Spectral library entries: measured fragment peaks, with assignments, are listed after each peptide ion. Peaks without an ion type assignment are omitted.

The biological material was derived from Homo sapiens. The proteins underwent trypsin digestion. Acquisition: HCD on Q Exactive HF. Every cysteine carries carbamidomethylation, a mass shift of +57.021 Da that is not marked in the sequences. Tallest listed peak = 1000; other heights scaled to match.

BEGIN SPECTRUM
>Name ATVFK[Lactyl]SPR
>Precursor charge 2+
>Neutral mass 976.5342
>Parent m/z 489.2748
          MZ    intensity          ion
      559.32         1000           y4
      805.46          820           y6
      359.20          506           y3
      254.15          406       b3-H2O
      272.17          207           y2
      342.18          152       y3-NH3
END SPECTRUM
Confidence: 0.90